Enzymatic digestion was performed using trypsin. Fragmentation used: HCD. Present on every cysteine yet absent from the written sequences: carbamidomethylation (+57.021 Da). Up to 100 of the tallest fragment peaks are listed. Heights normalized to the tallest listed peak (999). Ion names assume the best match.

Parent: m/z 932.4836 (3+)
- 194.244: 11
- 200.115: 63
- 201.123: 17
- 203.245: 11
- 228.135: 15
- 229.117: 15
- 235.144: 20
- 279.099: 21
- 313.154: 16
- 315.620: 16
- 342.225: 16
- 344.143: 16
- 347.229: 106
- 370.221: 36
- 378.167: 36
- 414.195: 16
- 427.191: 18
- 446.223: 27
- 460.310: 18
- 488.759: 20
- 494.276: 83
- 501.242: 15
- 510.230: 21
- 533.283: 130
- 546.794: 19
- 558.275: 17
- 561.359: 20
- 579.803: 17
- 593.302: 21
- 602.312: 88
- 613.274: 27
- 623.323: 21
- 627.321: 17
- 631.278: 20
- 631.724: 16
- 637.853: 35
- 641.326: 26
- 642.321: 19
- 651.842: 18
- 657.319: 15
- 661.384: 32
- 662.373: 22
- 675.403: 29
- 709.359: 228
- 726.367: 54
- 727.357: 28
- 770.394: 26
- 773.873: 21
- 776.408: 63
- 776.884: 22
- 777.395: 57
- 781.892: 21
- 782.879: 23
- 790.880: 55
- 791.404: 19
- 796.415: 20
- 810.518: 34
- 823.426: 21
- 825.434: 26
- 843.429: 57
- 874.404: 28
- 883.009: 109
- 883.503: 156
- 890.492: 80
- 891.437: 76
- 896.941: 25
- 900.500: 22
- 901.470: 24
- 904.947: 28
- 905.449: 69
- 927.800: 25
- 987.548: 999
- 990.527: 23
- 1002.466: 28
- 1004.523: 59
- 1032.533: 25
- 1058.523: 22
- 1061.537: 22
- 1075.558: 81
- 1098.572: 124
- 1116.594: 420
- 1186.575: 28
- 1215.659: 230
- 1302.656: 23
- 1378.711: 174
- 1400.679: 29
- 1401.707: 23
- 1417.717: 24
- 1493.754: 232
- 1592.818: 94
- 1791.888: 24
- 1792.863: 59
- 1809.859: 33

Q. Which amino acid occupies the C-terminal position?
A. That is lysine (K).

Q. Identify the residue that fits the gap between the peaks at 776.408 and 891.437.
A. Here the gap is 115.029, a match for aspartate (D) with its residue mass of 115.027.

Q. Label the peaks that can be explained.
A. 987.548 y(9), 1116.594 y(10), 1493.754 y(13), 1215.659 y(11), 709.359 b(12)²⁺, 1378.711 y(12), 533.283 b(4), 1098.572 y(10)-H2O, 347.229 y(3), 1592.818 y(14), 602.312 b(10)²⁺, 494.276 y(9)²⁺, 1075.558 b(9), 890.492 y(8), 891.437 b(7), 200.115 b(1), 776.408 b(6), 1004.523 b(8), 790.880 b(13)²⁺, 370.221 b(3), 378.167 internal VDY, 661.384 b(5), 1400.679 b(12)-NH3, 675.403 y(6), 1186.575 b(10)-NH3, 874.404 b(7)-NH3, 904.947 b(15)²⁺, 446.223 b(7)²⁺, 641.326 internal PSQNTI, 1417.717 b(12), 1791.888 y(16), 1058.523 b(9)-NH3, 593.302 b(10)-H2O²⁺, 279.099 internal DY, 781.892 b(13)-H2O²⁺, 561.359 y(5), 427.191 internal PSQN, 460.310 y(4), 651.842 b(11)²⁺, 201.123 internal IS, 342.225 a(3), 344.143 internal DDI, 228.135 internal QV, 229.117 internal DI

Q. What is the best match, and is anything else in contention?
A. (+43.01)-RGIYKDDIAQVDYVEPSQNTISLK
Estimated probability: 99%